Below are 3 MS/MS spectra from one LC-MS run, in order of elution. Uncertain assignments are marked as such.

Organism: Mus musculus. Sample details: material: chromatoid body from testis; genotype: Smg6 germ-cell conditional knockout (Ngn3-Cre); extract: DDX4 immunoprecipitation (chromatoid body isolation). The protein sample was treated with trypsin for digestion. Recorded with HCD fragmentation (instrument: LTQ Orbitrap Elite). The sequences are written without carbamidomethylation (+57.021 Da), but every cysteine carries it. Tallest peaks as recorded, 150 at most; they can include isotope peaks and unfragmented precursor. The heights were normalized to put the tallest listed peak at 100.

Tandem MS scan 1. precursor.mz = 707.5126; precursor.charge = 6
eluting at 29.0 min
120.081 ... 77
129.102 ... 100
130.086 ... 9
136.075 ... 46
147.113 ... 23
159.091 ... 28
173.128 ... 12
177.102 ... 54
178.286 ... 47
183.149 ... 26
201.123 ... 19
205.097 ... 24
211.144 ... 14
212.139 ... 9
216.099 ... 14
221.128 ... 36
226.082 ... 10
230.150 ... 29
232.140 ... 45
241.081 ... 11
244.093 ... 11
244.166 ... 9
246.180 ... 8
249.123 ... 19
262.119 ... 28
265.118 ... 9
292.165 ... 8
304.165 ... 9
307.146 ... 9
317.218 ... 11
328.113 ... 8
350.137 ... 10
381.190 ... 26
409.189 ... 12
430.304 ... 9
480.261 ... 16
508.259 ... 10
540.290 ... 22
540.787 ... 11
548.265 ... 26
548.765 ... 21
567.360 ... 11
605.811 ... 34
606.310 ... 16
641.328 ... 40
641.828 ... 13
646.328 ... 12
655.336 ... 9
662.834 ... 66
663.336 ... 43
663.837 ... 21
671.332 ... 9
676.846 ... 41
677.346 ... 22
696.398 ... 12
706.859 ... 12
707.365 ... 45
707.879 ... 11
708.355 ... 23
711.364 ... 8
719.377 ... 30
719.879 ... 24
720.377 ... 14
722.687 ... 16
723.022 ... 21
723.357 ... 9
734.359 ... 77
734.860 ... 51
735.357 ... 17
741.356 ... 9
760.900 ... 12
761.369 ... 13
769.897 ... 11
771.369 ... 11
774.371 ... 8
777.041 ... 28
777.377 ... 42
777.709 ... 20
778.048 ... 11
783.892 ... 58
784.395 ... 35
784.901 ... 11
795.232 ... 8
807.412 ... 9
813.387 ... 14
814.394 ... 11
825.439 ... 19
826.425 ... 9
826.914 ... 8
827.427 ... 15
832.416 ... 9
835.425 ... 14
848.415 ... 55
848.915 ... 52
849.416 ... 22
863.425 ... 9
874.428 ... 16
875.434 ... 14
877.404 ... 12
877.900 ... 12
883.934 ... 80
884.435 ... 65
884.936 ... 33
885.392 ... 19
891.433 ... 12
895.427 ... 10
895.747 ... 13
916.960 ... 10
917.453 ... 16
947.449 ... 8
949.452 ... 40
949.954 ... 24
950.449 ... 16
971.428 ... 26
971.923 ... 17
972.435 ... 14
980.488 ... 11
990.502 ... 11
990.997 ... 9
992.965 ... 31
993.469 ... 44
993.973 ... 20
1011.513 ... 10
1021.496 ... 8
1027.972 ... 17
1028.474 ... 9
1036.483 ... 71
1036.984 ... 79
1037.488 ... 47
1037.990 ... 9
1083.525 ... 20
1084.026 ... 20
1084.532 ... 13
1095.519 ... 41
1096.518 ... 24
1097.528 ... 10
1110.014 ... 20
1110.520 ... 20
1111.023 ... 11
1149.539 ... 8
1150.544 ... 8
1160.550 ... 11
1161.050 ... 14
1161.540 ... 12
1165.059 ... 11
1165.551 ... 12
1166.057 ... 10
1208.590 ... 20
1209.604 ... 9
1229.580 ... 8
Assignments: 147.113 [y1 +K], 246.180 [y2 +V], 317.218 [y3 +A], 430.304 [y4 +L], 567.360 [y5 +H], 696.398 [y6 +E], 825.439 [y7 +E], 1011.513 [y8 +W], 671.332 [y11 2+ +TND], 835.425 [y14 2+ +KSL], 916.960 [y15 2+ +Y], 990.502 [y16 2+ +F], 1083.525 [y18 2+ +GE], 722.687 [y18 3+], 1165.059 [y19 2+ +Y], 777.041 [y19 3+], 1229.580 [y20 2+ +E], 230.150 [b2 +TK], 662.834 [b11 2+], 719.377 [b12 2+ +I], 769.897 [b13 2+ +T], 826.914 [b14 2+ +N], 891.433 [b15 2+ +E], 129.102 [y1-H2O], 130.086 [y1-NH3], 826.425 [y14-H2O 2+], 212.139 [b2-H2O], 760.900 [b13-H2O 2+], 947.449 [b16-NH3 2+], 328.113 [PDD internal], 120.081 [immonium F], 136.075 [immonium Y], 159.091 [immonium W], 663.336 [b11 2+ iso1], 663.837 [b11 2+ iso2], 719.879 [b12 2+ iso1], 720.377 [b12 2+ iso2], 723.022 [y18 3+ iso1], 723.357 [y18 3+ iso2], 777.377 [y19 3+ iso1], 777.709 [y19 3+ iso2], 778.048 [y19 3+ iso3], 990.997 [y16 2+ iso1], 1084.026 [y18 2+ iso1], 1084.532 [y18 2+ iso2], 1165.551 [y19 2+ iso1], 1166.057 [y19 2+ iso2]
Match: TKPIWTRNPDDITNEEYGEFYKSLTNDWEEHLAVK at M+1 (secure)
Backbone bonds with an ion: 20 of 34

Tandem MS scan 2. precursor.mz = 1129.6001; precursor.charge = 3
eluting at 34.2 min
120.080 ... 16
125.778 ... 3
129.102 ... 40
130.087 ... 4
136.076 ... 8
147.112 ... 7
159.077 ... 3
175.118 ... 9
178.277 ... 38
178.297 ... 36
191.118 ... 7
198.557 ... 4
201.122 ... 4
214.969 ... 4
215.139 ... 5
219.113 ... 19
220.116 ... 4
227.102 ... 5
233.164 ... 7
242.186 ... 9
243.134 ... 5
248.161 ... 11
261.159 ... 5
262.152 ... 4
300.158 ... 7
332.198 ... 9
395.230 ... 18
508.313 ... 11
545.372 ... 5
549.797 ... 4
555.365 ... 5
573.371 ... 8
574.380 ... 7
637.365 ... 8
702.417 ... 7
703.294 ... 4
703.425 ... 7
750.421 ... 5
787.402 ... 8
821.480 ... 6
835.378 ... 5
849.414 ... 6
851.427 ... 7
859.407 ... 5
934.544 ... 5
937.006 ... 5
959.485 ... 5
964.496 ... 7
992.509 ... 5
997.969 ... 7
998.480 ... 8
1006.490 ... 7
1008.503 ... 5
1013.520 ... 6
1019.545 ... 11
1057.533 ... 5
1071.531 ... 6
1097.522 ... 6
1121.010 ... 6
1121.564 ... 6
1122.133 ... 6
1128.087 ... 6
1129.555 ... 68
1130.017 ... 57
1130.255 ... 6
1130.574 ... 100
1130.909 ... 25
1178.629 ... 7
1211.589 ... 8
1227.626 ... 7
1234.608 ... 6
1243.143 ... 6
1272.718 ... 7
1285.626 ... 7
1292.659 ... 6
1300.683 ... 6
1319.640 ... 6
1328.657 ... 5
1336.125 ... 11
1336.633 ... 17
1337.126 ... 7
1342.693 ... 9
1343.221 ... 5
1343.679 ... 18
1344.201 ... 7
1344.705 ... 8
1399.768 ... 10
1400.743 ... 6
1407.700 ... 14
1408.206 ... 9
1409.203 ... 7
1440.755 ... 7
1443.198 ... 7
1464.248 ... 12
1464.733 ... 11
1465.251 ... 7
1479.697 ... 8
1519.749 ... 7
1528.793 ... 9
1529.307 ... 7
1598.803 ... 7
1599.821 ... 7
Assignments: 147.112 [y1 +K], 248.161 [y2 +T], 395.230 [y3 +F], 508.313 [y4 +I], 637.365 [y5 +E], 821.480 [y7 +AL], 1178.629 [y10 +EDL], 1598.803 [y13 +Q[Deamidated]QY], 992.509 [y16 2+ +EQK], 1071.531 [y18 2+ +SA], 1243.143 [y21 2+ +ETL], 1407.700 [y24 2+ +ESL], 1464.248 [y25 2+ +L], 219.113 [b2 +AF], 332.198 [b3 +I], 573.371 [b5 +KL], 702.417 [b6 +E], 129.102 [y1-H2O], 130.087 [y1-NH3], 1234.608 [y21-NH3 2+], 555.365 [b5-H2O], 191.118 [a2], 300.158 [DLA internal], 120.080 [immonium F], 136.076 [immonium Y], 220.116 [b2 iso1], 1408.206 [y24 2+ iso1]
Match: AFIKLESLETLSAEQKQ[Deamidated]QYEDLALEIFTK (uncertain) or AFIKLESLETLSAEQKQQ[Deamidated]YEDLALEIFTK (outside chance) or AFIKLESLETLSAEQKQQYEDLALEIFTK at M+1 (outside chance)
Either deamidation, or the instrument picked a heavier isotope.

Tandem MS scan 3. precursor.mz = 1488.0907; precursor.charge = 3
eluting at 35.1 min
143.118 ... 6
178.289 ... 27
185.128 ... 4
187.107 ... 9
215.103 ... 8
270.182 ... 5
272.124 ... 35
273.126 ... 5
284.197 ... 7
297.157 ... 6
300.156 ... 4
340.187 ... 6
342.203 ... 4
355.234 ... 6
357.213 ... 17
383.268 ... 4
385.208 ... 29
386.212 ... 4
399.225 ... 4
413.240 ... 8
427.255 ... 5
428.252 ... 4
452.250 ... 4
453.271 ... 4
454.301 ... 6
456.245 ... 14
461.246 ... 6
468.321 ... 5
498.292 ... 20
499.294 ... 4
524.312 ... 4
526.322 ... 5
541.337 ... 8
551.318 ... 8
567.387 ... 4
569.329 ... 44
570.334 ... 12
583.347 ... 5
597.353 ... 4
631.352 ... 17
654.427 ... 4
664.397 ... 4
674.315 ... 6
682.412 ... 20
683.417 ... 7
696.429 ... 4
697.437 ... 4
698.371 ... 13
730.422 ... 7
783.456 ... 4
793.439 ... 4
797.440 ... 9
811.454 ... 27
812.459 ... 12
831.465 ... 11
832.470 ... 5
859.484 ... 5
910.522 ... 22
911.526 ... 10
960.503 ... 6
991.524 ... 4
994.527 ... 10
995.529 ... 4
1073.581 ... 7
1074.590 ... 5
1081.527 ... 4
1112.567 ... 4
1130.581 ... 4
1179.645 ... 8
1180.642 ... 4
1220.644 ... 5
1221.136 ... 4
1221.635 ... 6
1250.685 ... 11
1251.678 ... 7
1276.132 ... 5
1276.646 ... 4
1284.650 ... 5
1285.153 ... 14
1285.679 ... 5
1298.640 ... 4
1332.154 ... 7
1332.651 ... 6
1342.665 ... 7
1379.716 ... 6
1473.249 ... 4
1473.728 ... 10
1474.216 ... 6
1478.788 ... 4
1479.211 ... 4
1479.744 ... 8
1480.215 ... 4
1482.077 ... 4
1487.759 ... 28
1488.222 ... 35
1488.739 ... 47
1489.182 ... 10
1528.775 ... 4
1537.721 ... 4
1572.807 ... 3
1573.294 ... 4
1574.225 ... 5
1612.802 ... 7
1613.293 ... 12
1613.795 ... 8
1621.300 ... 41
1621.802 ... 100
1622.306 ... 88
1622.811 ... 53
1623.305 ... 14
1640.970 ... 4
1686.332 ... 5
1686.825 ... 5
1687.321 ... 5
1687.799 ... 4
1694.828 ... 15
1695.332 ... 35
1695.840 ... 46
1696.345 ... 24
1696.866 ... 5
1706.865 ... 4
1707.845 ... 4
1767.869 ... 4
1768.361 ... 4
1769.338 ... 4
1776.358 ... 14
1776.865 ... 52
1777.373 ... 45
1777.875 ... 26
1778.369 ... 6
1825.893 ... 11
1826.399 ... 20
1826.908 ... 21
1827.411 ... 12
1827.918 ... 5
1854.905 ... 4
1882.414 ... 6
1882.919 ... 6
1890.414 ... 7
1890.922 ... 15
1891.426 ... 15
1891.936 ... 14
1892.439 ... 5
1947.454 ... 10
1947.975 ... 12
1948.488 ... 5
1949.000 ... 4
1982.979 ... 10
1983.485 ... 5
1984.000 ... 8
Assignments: 461.246 [y4], 631.352 [y6 +GL], 730.422 [y7 +V], 831.465 [y8 +T], 994.527 [y9 +Y], 1179.645 [y11 +GK], 1250.685 [y12 +A], 1379.716 [y13 +E], 1478.788 [y14 +V], 1707.845 [y16 +NN[Deamidated]], 1285.153 [y23 2+], 1342.665 [y24 2+ +D], 1473.728 [y26 2+ +YV], 1621.802 [y29 2+ +PAQ], 1695.332 [y30 2+ +F], 1776.865 [y31 2+ +Y], 1947.454 [y34 2+ +LEV], 1982.979 [y35 2+ +A], 215.103 [b2 +DV], 272.124 [b3 +G], 385.208 [b4 +I], 498.292 [b5 +L], 569.329 [b6 +A], 682.412 [b7 +L], 811.454 [b8 +E], 910.522 [b9 +V], 1073.581 [b10 +Y], 1220.644 [b11 +F], 386.212 [y3-H2O], 1276.132 [y23-H2O 2+], 1612.802 [y29-H2O 2+], 1686.332 [y30-H2O 2+], 1767.869 [y31-H2O 2+], 551.318 [b6-H2O], 664.397 [b7-H2O], 793.439 [b8-H2O], 187.107 [a2], 357.213 [a4], 541.337 [a6], 783.456 [a8], 1482.077 [p-H2O 3+], 185.128 [LA internal], 270.182 [VGI internal], 284.197 [GIL internal], 297.157 [PAQ internal], 300.156 [VEA internal], 342.203 [LEV internal], 355.234 [GILA internal], 413.240 [ALEV internal], 427.255 [LALE internal], 674.315 [PAQYVD internal], 273.126 [b3 iso1], 499.294 [b5 iso1], 570.334 [b6 iso1], 683.417 [b7 iso1], 812.459 [b8 iso1], 832.470 [y8 iso1], 911.526 [b9 iso1], 995.529 [y9 iso1], 1074.590 [b10 iso1], 1180.642 [y11 iso1], 1251.678 [y12 iso1], 1613.293 [y29-H2O 2+ iso1], 1613.795 [y29-H2O 2+ iso2], 1622.306 [y29 2+ iso1], 1622.811 [y29 2+ iso2], 1623.305 [y29 2+ iso3], 1686.825 [y30-H2O 2+ iso1], 1687.321 [y30-H2O 2+ iso2], 1695.840 [y30 2+ iso1], 1696.345 [y30 2+ iso2], 1768.361 [y31-H2O 2+ iso1], 1777.373 [y31 2+ iso1], 1777.875 [y31 2+ iso2], 1778.369 [y31 2+ iso3], 1983.485 [y35 2+ iso1], 1984.000 [y35 2+ iso2]
Match: DVGILALEVYFPAQYVDQTDLEKFNN[Deamidated]VEAGKYTVGLGQTR (uncertain) or DVGILALEVYFPAQYVDQTDLEKFN[Deamidated]NVEAGKYTVGLGQTR (outside chance) or DVGILALEVYFPAQYVDQ[Deamidated]TDLEKFNNVEAGKYTVGLGQTR (outside chance)